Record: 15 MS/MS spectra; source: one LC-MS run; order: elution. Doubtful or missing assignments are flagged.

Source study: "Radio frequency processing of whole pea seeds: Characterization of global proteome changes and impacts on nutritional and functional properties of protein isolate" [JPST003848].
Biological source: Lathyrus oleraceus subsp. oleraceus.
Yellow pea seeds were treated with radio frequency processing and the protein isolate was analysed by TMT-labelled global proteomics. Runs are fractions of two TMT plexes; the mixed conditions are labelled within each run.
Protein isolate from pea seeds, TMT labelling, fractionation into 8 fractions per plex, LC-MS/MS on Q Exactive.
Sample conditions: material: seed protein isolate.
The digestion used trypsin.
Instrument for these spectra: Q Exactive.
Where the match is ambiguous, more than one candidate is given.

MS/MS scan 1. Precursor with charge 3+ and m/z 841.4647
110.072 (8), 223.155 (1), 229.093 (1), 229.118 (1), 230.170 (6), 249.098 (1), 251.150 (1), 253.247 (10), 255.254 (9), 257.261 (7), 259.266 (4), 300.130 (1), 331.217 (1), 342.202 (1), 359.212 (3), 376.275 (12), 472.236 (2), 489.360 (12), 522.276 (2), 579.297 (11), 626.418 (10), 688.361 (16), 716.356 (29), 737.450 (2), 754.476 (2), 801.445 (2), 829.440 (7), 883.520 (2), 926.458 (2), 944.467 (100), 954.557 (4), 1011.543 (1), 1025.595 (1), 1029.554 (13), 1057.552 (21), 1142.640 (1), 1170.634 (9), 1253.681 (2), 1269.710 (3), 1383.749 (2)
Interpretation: [TMT6plex]-EYGHIDILVNNAAEQHLK[TMT6plex]
ID confidence: firm, 99%
Elemental formula: C107[13C]8H182N28[15N]2O33
Theoretical neutral mass: 2521.3695 Da
Intensity explained: 90%
Cleavages seen: 17 of 17
Stretches of unproven order: none
Fragment ions: y1 at 376.28 | y2 at 489.36 | y3 at 626.42 | y4 at 754.48 | y5 at 883.52 | y6 at 954.56 | y7 at 1025.60 | y9 at 1253.68 | b1 at 359.21 | b2 at 522.28 | b3 at 579.30 | b4 at 716.36 | b5 at 829.44 | b6 at 944.47 | b7 at 1057.55 | b8 at 1170.63 | b9 at 1269.71 | b10 at 1383.75 | y4-NH3 at 737.45 | b6-H2O at 926.46 | a1 at 331.22 | a4 at 688.36 | a5 at 801.45 | a7 at 1029.55 | a8 at 1142.64 | internal-HI-CO at 223.16 | internal-NN at 229.09 | internal-ID at 229.12 | internal-HI at 251.15 | internal-NNA at 300.13 | internal-IDI at 342.20 | immonium H at 110.07 | whole tag at 230.17

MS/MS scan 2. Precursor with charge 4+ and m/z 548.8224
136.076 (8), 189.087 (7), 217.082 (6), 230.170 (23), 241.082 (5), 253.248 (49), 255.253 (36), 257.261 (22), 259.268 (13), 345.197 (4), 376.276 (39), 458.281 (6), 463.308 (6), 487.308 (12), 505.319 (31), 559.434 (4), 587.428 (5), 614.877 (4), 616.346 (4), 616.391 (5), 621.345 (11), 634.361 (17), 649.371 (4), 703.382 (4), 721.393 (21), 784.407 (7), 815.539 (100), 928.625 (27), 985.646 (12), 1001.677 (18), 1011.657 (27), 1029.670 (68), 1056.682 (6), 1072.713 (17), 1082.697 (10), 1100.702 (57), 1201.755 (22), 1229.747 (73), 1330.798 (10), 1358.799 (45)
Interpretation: [TMT6plex]-K[TMT6plex]LDLTAEELSEEK[TMT6plex]
ID confidence: firm, 99%
Elemental formula: C88[13C]12H169N18[15N]3O32
Theoretical neutral mass: 2191.2556 Da
Intensity explained: 77%
Cleavages seen: 11 of 12
Stretches of unproven order: L2-D3
Fragment ions: y1 at 376.28 | y2 at 505.32 | y3 at 634.36 | y4 at 721.39 | b1 at 587.43 | b3 at 815.54 | b4 at 928.63 | b5 at 1029.67 | b6 at 1100.70 | b7 at 1229.75 | b8 at 1358.80 | y2-H2O at 487.31 | y3-H2O at 616.35 | y4-H2O at 703.38 | b5-H2O at 1011.66 | b6-H2O at 1082.70 | a1 at 559.43 | a5 at 1001.68 | a6 at 1072.71 | a7 at 1201.76 | a8 at 1330.80 | internal-SE-CO at 189.09 | internal-SE at 217.08 | whole tag at 230.17

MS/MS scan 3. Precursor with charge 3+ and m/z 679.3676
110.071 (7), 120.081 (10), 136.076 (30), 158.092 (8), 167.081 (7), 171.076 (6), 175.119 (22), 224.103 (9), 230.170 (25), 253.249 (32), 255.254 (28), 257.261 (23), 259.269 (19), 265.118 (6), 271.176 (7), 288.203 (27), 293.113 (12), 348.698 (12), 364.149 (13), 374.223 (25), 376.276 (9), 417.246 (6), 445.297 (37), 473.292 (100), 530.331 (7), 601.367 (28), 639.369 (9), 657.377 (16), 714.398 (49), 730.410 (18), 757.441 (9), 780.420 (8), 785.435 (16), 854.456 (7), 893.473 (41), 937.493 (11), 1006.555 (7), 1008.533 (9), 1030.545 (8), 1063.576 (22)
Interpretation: [TMT6plex]-SGVPSGASTGIYEALELR
ID confidence: firm, 99%
Elemental formula: C86[13C]4H147N22[15N]O30
Theoretical neutral mass: 2035.0789 Da
Intensity explained: 75%
Cleavages seen: 14 of 17
Stretches of unproven order: S1-G2, P4-S5, S8-T9
Fragment ions: y1 at 175.12 | y2 at 288.20 | y3 at 417.25 | y4 at 530.33 | y5 at 601.37 | y6 at 730.41 | y7 at 893.47 | y8 at 1006.56 | y9 at 1063.58 | b2 at 374.22 | b3 at 473.29 | b5 at 657.38 | b6 at 714.40 | b7 at 785.44 | b10 at 1030.55 | y1-NH3 at 158.09 | y2-NH3 at 271.18 | b5-H2O at 639.37 | b8-H2O at 854.46 | a3 at 445.30 | a7 at 757.44 | internal-YE-CO at 265.12 | internal-YE at 293.11 | internal-YEA at 364.15 | immonium Y at 136.08 | whole tag at 230.17

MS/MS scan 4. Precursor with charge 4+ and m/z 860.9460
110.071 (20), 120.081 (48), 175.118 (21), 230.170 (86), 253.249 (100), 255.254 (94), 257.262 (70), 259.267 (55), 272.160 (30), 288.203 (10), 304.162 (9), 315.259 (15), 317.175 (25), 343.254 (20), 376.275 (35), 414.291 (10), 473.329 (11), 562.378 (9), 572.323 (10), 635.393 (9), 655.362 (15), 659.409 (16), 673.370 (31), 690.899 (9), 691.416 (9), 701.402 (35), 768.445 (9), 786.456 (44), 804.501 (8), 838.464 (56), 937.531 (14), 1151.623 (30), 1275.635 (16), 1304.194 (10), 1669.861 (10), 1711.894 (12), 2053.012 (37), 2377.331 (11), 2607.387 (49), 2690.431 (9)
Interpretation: [TMT6plex]-DNLTLWTSDIPEDSEDQK[TMT6plex]MESATK[TMT6plex]
ID confidence: good, 90%
Elemental formula: C139[13C]12H241N32[15N]3O53S
Theoretical neutral mass: 3439.7273 Da
Intensity explained: 28%
Cleavages seen: 9 of 23
Stretches of unproven order: D1-L3, W6-D9, P11-D13, S14-D16, Q17-E20, S21-T23
Fragment ions: y1 at 376.28 | y4 at 635.39 | y8++ at 690.90 | y11 at 1711.89 | y14 at 2053.01 | b3 at 572.32 | b4 at 673.37 | b5 at 786.46 | b9 at 1275.64 | b4-H2O at 655.36 | b5-H2O at 768.45 | whole tag at 230.17

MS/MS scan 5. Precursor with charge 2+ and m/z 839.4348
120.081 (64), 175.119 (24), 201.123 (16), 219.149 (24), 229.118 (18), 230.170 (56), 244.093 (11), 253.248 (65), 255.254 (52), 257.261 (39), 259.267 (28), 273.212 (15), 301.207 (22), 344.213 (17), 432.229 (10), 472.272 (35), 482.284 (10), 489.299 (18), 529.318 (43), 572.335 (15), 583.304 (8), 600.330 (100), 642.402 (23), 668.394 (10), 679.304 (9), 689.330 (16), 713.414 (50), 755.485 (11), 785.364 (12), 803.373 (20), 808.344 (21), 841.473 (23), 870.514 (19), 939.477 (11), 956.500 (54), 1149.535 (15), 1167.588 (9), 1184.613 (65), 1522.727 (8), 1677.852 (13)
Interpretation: [+229.1629]-AIDLIDEAC[+45.9877]ANVR
ID confidence: good, 90%
Fragment ions: y1 at 175.12 | y6 at 679.30 | y7 at 808.34 | y10 at 1149.54 | y12++ at 689.33 | b1 at 301.21 | b3 at 529.32 | b4 at 642.40 | b5 at 755.49 | b6 at 870.51 | a1 at 273.21 | p at 1677.85 | whole tag at 230.17

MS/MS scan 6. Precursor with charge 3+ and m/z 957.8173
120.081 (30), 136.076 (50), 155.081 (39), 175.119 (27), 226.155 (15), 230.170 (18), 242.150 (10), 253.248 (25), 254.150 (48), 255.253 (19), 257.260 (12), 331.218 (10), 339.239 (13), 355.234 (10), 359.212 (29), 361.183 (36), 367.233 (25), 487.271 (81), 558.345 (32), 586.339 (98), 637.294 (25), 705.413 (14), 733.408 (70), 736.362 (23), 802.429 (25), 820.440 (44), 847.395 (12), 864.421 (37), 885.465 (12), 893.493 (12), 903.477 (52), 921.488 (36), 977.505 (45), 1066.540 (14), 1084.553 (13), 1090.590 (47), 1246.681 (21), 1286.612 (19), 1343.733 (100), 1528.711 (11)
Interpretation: [TMT6plex]-EQVFSTYSDNQPGVLIQVFEGER
ID confidence: firm, 99%
Elemental formula: C125[13C]4H196N31[15N]O42
Theoretical neutral mass: 2870.4289 Da
Intensity explained: 92%
Cleavages seen: 17 of 22
Stretches of unproven order: S8-D9, N10-Q11, G13-V14, F19-E20, G21-E22
Fragment ions: y1 at 175.12 | y3 at 361.18 | y5 at 637.29 | y6 at 736.36 | y7 at 864.42 | y8 at 977.51 | y9 at 1090.59 | y11 at 1246.68 | y12 at 1343.73 | b1 at 359.21 | b2 at 487.27 | b3 at 586.34 | b4 at 733.41 | b5 at 820.44 | b6 at 921.49 | b7 at 1084.55 | b9 at 1286.61 | b11 at 1528.71 | y7-NH3 at 847.40 | b5-H2O at 802.43 | b6-H2O at 903.48 | b7-H2O at 1066.54 | a1 at 331.22 | a3 at 558.35 | a4 at 705.41 | a6 at 893.49 | internal-PG at 155.08 | internal-IQ at 242.15 | internal-PGV at 254.15 | internal-LIQ at 355.23 | internal-PGVL at 367.23 | immonium F at 120.08 | immonium Y at 136.08 | whole tag at 230.17

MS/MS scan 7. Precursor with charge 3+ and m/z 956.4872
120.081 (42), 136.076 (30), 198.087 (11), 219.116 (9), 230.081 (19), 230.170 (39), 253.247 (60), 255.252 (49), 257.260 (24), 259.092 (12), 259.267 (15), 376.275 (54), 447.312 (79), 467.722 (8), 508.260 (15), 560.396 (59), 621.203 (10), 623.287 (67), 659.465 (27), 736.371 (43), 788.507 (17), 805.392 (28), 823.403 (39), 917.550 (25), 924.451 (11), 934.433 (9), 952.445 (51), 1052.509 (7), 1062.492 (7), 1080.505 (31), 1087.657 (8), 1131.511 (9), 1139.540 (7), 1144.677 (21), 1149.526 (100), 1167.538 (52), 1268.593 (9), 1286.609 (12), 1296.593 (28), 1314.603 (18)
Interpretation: [TMT6plex]-YDDLSEQSFYM[Oxidation]VGGIEEVIAK[TMT6plex]
ID confidence: firm, 99%
Elemental formula: C123[13C]8H201N25[15N]2O42S
Theoretical neutral mass: 2866.4352 Da
Intensity explained: 81%
Cleavages seen: 16 of 20
Stretches of unproven order: Y1-D2, Y10-V12, G14-I15
Fragment ions: y1 at 376.28 | y2 at 447.31 | y3 at 560.40 | y4 at 659.47 | y5 at 788.51 | y6 at 917.55 | y8 at 1087.66 | y9 at 1144.68 | b2 at 508.26 | b3 at 623.29 | b4 at 736.37 | b5 at 823.40 | b6 at 952.45 | b7 at 1080.51 | b8 at 1167.54 | b9 at 1314.60 | b5-H2O at 805.39 | b6-H2O at 934.43 | b7-H2O at 1062.49 | b8-H2O at 1149.53 | b9-H2O at 1296.59 | a6 at 924.45 | a7 at 1052.51 | a8 at 1139.54 | a9 at 1286.61 | internal-EE at 259.09 | immonium F at 120.08 | immonium Y at 136.08 | whole tag at 230.17

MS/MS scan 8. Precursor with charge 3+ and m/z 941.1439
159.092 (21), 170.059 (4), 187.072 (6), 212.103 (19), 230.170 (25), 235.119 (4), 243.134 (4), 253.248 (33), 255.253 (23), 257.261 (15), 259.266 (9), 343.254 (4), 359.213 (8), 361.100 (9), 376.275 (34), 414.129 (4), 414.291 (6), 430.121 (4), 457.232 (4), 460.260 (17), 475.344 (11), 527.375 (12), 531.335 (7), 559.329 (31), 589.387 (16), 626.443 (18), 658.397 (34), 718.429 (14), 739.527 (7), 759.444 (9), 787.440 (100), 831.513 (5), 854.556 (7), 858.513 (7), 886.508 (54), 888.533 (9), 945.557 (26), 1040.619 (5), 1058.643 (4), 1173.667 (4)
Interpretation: [+229.1629]-ETVVEVPNC[+45.9877]SWEDIGGLENVK[+229.1629]
ID confidence: good, 90%
Fragment ions: y1 at 376.28 | y2 at 475.34 | y3 at 589.39 | y4 at 718.43 | y5 at 831.51 | y6 at 888.53 | y7 at 945.56 | y8 at 1058.64 | y9 at 1173.67 | b1 at 359.21 | b2 at 460.26 | b3 at 559.33 | b4 at 658.40 | b5 at 787.44 | b6 at 886.51 | a3 at 531.34 | a5 at 759.44 | a6 at 858.51 | internal-PN at 212.10 | internal-LE at 243.13 | internal-PNC[+45.9877] at 361.10 | immonium W at 159.09 | whole tag at 230.17

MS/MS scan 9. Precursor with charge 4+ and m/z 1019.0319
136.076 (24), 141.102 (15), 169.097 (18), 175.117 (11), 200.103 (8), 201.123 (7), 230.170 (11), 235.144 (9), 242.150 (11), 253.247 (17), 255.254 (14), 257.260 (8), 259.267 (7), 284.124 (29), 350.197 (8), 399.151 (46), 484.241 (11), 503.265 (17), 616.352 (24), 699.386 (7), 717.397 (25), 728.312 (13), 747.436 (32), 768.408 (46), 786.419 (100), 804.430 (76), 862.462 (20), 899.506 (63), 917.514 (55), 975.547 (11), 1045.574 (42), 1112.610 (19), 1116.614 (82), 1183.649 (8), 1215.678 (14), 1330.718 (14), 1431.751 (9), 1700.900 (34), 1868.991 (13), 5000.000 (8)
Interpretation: [TMT6plex]-EGSITSIQAVYVPADDLTDPAPATTFAHLDATTVLSR
ID confidence: firm, 99%
Elemental formula: C177[13C]4H287N44[15N]O61
Theoretical neutral mass: 4072.0844 Da
Intensity explained: 86%
Cleavages seen: 18 of 36
Stretches of unproven order: E1-S3, Y11-D19, P20-A21, P22-T24, A31-S36
Fragment ions: y1 at 175.12 | y7 at 747.44 | y8 at 862.46 | y9 at 975.55 | y10 at 1112.61 | y11 at 1183.65 | y12 at 1330.72 | y13 at 1431.75 | y16 at 1700.90 | y18 at 1868.99 | b3 at 503.27 | b4 at 616.35 | b5 at 717.40 | b6 at 804.43 | b7 at 917.51 | b8 at 1045.57 | b9 at 1116.61 | b10 at 1215.68 | b5-H2O at 699.39 | b6-H2O at 786.42 | b7-H2O at 899.51 | internal-PA-CO at 141.10 | internal-PA at 169.10 | internal-QA at 200.10 | internal-SI at 201.12 | internal-IQ at 242.15 | internal-PAD at 284.12 | internal-PADD at 399.15 | immonium Y at 136.08 | whole tag at 230.17

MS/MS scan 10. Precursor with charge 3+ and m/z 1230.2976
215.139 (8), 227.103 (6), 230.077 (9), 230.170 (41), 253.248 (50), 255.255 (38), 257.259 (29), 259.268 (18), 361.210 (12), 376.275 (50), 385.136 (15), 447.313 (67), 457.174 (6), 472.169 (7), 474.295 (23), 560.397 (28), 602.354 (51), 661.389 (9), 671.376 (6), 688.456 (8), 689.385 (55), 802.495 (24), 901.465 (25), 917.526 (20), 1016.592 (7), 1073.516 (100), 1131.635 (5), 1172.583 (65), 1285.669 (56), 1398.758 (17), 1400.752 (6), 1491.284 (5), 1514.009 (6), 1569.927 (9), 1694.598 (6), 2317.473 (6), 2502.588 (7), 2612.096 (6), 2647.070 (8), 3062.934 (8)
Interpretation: [TMT6plex]-MLQSPDGDVIISNDGATILEQMDVDNQIAK[TMT6plex]
ID confidence: firm, 99%
Elemental formula: C151[13C]8H264N38[15N]2O55S2
Theoretical neutral mass: 3687.8741 Da
Intensity explained: 75%
Cleavages seen: 16 of 29
Stretches of unproven order: P5-D6, G7-D8, S12-D23
Fragment ions: y1 at 376.28 | y2 at 447.31 | y3 at 560.40 | y4 at 688.46 | y5 at 802.50 | y6 at 917.53 | y7 at 1016.59 | b1 at 361.21 | b2 at 474.30 | b3 at 602.35 | b4 at 689.39 | b6 at 901.47 | b8 at 1073.52 | b9 at 1172.58 | b10 at 1285.67 | b11 at 1398.76 | b4-H2O at 671.38 | a4 at 661.39 | internal-TI at 215.14 | internal-ND at 230.08 | internal-PDGD at 385.14 | whole tag at 230.17

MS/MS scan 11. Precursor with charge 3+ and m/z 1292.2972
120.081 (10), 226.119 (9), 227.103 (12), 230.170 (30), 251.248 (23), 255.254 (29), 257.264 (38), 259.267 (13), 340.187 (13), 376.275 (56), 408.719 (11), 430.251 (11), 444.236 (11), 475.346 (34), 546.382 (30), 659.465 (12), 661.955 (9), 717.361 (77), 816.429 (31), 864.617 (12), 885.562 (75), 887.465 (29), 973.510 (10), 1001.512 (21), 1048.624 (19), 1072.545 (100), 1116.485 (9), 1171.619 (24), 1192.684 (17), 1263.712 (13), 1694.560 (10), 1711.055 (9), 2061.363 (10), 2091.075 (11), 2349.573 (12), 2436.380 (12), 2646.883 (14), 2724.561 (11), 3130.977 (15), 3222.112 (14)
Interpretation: [+229.1629]-AEATDVANAVLDGTDC[+45.9877]VM[+15.9949]LSGESAAGSYPELAVK[+229.1629]
ID confidence: good, 90%
Fragment ions: y1 at 376.28 | y2 at 475.35 | y3 at 546.38 | y4 at 659.47 | y6 at 885.56 | y7 at 1048.62 | y9 at 1192.68 | y10 at 1263.71 | b2 at 430.25 | b5 at 717.36 | b6 at 816.43 | b7 at 887.47 | b8 at 1001.51 | b9 at 1072.55 | b10 at 1171.62 | a8 at 973.51 | internal-PE at 227.10 | internal-PEL at 340.19 | whole tag at 230.17

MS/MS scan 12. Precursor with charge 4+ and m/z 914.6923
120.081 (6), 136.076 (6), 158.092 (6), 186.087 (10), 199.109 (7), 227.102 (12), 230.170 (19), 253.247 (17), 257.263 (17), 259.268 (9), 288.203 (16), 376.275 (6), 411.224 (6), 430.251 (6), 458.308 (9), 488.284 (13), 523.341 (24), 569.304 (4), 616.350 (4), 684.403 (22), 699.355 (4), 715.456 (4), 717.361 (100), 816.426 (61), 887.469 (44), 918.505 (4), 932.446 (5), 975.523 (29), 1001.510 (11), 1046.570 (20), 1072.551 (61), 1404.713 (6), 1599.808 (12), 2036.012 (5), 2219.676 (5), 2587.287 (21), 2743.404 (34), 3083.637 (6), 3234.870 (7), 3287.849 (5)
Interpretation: [+229.1629]-AEATDVANAVLDGTDC[+45.9877]VMLSGETAAGAYPELAVR
ID confidence: good, 90%
Fragment ions: y4 at 458.31 | y6 at 684.40 | y8 at 918.51 | y9 at 975.52 | y10 at 1046.57 | y14 at 1404.71 | b2 at 430.25 | b5 at 717.36 | b6 at 816.43 | b7 at 887.47 | b8 at 1001.51 | b9 at 1072.55 | y1-NH3 at 158.09 | b5-H2O at 699.36 | internal-AN at 186.09 | internal-PE-CO at 199.11 | internal-PE at 227.10 | internal-PELA at 411.22 | immonium Y at 136.08 | whole tag at 230.17

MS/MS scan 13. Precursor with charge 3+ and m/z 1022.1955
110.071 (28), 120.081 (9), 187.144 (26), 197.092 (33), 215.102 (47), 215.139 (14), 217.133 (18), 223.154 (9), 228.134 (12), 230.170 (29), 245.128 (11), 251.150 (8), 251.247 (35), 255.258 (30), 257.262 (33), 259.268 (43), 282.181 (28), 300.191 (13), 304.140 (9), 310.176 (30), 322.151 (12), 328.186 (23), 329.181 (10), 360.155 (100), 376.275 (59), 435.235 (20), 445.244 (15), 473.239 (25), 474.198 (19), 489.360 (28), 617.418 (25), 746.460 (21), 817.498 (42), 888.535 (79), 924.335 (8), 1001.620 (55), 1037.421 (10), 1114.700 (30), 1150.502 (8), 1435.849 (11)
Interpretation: [Acetyl]-ATINPFDLLGDDAEDPSHLIAAEQLK[TMT6plex]
ID confidence: good, 90%
Elemental formula: C133[13C]4H215N32[15N]O46
Theoretical neutral mass: 3063.5604 Da
Intensity explained: 80%
Cleavages seen: 11 of 25
Stretches of unproven order: A1-T2, N4-D15, P16-H18
Fragment ions: y1 at 376.28 | y2 at 489.36 | y3 at 617.42 | y4 at 746.46 | y5 at 817.50 | y6 at 888.54 | y7 at 1001.62 | y8 at 1114.70 | y11 at 1435.85 | b2 at 215.10 | b3 at 328.19 | b2-H2O at 197.09 | b3-H2O at 310.18 | a3 at 300.19 | internal-TI-CO at 187.14 | internal-TI at 215.14 | internal-PF-CO at 217.13 | internal-HL-CO at 223.15 | internal-IN at 228.13 | internal-PF at 245.13 | internal-HL at 251.15 | internal-PSH-H2O at 304.14 | internal-PSH at 322.15 | internal-TIN at 329.18 | internal-PFD at 360.16 | internal-PSHL at 435.24 | internal-PFDL at 473.24 | internal-NPFD at 474.20 | immonium H at 110.07 | immonium F at 120.08 | whole tag at 230.17

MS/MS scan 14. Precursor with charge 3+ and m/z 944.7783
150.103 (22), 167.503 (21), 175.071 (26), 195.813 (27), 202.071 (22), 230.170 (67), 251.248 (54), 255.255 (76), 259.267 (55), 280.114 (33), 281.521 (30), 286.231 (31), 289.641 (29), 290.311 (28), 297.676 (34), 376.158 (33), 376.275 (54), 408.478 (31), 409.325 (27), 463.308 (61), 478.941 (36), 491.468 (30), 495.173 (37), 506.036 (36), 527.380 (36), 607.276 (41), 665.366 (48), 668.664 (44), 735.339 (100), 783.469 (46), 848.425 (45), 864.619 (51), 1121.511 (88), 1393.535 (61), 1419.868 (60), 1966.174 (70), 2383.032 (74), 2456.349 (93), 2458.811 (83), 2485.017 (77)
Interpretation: [+229.1629]-LC[+45.9877]DQISDAILDAC[+45.9877]LEQDSDSK[+229.1629]
ID confidence: good, 90%
Fragment ions: y1 at 376.28 | y2 at 463.31 | y4 at 665.37 | b3 at 607.28 | b4 at 735.34 | b5 at 848.43 | b8 at 1121.51 | whole tag at 230.17

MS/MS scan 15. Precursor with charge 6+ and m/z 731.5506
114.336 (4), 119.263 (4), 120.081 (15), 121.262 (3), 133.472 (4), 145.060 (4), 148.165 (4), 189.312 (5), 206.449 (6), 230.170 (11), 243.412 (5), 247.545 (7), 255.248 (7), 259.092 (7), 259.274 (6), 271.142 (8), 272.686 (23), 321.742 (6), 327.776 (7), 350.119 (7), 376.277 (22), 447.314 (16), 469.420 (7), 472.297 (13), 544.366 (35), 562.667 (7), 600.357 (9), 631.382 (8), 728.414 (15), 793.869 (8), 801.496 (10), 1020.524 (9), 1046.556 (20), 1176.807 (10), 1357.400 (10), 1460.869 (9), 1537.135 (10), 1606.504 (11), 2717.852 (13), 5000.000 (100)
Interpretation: [TMT6plex]-EIQQFGNPPVFPEEVVEELESVAIVESVGDESGAPAK[TMT6plex]
ID confidence: tentative, 60%
Fragment ions: y1 at 376.28 | y2 at 447.31 | y3 at 544.37 | y3++ at 272.69 | b2 at 472.30 | b3 at 600.36 | b4 at 728.41 | b7 at 1046.56 | immonium F at 120.08 | whole tag at 230.17